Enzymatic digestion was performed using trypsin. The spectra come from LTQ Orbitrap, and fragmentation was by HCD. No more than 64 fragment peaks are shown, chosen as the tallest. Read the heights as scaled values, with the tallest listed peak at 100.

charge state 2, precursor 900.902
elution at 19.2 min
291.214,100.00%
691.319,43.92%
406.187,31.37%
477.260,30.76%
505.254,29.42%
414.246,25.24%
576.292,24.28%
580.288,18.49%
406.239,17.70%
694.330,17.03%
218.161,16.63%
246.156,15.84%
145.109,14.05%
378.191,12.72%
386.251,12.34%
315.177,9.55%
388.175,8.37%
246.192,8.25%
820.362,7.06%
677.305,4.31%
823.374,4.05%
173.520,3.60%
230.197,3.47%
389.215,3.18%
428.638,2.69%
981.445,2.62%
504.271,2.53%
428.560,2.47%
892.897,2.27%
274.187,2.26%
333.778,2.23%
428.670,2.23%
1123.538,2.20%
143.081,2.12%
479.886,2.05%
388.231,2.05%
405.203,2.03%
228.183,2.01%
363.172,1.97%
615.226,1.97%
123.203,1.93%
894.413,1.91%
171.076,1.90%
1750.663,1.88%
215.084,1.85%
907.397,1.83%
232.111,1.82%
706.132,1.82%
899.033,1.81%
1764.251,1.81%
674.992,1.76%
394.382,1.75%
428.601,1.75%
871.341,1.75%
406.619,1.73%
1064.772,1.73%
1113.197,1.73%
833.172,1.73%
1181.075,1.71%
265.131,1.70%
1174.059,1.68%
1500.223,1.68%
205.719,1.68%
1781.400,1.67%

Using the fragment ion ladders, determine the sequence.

Taking the precursor at m/z 900.902 with its charge of 2+, we get a neutral mass of 1799.789 Da.

y ions, from the C-terminus, starting at water plus a proton (19.018):
y1 291.214: +272.196 = K(+144.10)
y2 406.239: +115.025 = D
y 580.288: +174.049 = a gap consistent with S + S
y 694.330: +114.042 = N
y 823.374: +129.044 = E
y 894.413: +71.039 = A
y 981.445: +87.032 = S
Spacing between the final y ion and MH+: 819.35 = a stretch of undetermined residues

The b ladder begins at 1.007 (a proton) and is read from the N-terminus:
b1 246.156: +245.149 = T with the terminal +144.10
b2 406.187: +160.031 = C(+57.02)
b3 505.254: +99.067 = V
b4 576.292: +71.038 = A
b5 691.319: +115.027 = D
b6 820.362: +129.043 = E
b7 907.397: +87.035 = S

What the steps support is (+144.10)-TC(+57.02)VADESAEN<174.049>DK(+144.10); they leave the rest open.

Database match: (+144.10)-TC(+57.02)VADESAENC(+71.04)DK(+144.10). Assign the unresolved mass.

- C(+71.04): calculated 174.046, observed 174.049
Total: 1799.791 Da calculated, 1799.789 Da from the precursor.

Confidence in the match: 0.90
Fragment matches: 291.214 = y1 +K(+144.10), 406.239 = y2 +D, 580.288 = y3 +C(+71.04), 694.330 = y4 +N, 823.374 = y5 +E, 894.413 = y6 +A, 981.445 = y7 +S, 246.156 = b1 +(+144.10)-T, 406.187 = b2 +C(+57.02), 505.254 = b3 +V, 576.292 = b4 +A, 691.319 = b5 +D, 820.362 = b6 +E, 907.397 = b7 +S, 274.187 = y1-NH3, 388.231 = y2-H2O, 389.215 = y2-NH3, 677.305 = y4-NH3, 388.175 = b2-H2O, 218.161 = a1, 378.191 = a2, 477.260 = a3, 145.109 = whole tag